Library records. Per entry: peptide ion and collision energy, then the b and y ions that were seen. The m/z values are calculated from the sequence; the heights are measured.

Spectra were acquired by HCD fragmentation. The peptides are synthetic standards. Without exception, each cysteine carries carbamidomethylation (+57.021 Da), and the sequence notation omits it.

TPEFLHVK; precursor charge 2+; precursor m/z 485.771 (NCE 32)
147.113[16] "y1"
199.108[24] "b2"
246.181[13] "y2"
328.150[6] "b3"
363.184[4] "b6(2+)"
383.240[16] "y3"
435.248[100] "y7(2+)"
475.219[3] "b4"
496.324[12] "y4"
588.303[4] "b5"
643.393[37] "y5"
725.362[5] "b6"
772.435[45] "y6"
824.430[2] "b7"
869.488[14] "y7"

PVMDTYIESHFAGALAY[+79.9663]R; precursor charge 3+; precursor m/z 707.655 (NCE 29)
175.119[9] "y1"
197.128[51] "b2"
328.169[6] "b3"
443.196[9] "b4"
489.186[7] "y3"
586.766[22] "y10(2+)"
587.266[9] "b10(2+)"
602.270[10] "y4"
730.328[31] "y6"
789.361[26] "y13(2+)"
801.365[35] "y7"
839.885[27] "y14(2+)"
897.398[28] "y15(2+)"
948.434[28] "y8"
949.434[7] "b8"
962.919[100] "y16(2+)"
1012.453[41] "y17(2+)"
1085.493[8] "y9"
1172.525[7] "y10"
1173.525[8] "b10"
1301.567[9] "y11"

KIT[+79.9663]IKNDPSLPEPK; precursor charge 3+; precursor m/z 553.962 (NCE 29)
147.113[19] "y1"
187.108[3] "y3(2+)"
235.634[3] "y4(2+)"
242.186[16] "b2"
244.166[100] "y2"
384.219[57] "y7(2+)"
423.200[8] "b3"
447.228[47] "b7(2+)"
470.261[64] "y4"
536.284[13] "b4"
539.271[13] "b9(2+)"
562.801[11] "y10(2+)"
583.345[19] "y5"
595.813[12] "b10(2+)"
619.343[8] "y11(2+)"
664.379[6] "b5"
670.377[27] "y6"
708.860[13] "b12(2+)"
709.850[4] "y12(2+)"
767.430[100] "y7"
882.457[8] "y8"
893.449[19] "b7"
996.500[7] "y9"
1190.618[4] "b10"